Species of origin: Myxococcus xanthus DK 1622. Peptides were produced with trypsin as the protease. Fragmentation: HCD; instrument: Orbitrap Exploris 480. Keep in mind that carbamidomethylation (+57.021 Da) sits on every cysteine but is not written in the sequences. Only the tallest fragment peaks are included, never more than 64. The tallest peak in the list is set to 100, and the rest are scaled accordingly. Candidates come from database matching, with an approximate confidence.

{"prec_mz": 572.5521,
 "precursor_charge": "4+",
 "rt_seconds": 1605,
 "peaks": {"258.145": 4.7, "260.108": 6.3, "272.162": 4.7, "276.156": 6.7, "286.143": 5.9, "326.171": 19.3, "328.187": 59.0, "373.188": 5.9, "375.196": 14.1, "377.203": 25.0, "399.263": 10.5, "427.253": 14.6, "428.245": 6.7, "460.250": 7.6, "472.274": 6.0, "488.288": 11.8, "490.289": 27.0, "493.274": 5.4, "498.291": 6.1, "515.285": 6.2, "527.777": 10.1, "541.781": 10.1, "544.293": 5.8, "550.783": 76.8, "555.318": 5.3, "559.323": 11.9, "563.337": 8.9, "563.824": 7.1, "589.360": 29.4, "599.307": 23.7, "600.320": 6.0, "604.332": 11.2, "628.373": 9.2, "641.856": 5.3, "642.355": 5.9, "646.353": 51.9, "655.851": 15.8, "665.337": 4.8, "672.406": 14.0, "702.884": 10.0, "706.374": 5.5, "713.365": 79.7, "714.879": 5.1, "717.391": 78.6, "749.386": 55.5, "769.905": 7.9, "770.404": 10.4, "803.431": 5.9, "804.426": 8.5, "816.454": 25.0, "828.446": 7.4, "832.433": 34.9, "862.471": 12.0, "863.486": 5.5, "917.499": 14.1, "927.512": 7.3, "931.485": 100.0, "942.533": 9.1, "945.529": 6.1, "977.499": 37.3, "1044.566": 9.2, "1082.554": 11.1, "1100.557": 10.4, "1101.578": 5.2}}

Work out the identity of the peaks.
713.37 is b14++; 550.78 is b11++; 749.39 is y6+; 977.50 is y8+; 589.36 is y5+; 490.29 is y4+; 377.20 is y3+; 599.31 is b12++; 326.17 is internal DPI; 655.85 is b13++; 375.20 is y6++; 862.47 is y7+; 1082.55 is b11-H2O+; 770.40 is b15++ isotope; 1100.56 is b11+; 541.78 is b11-H2O++; 628.37 is b6+; 769.91 is b15++; 276.16 is y2+; 260.11 is internal CV; 515.29 is b5+; 472.27 is y4-H2O+; 373.19 is internal ICV; 493.27 is b10++; 272.16 is b3+; 258.15 is b5++

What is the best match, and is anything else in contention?
TGLKDIKGDGDPIDICVLTEK - confident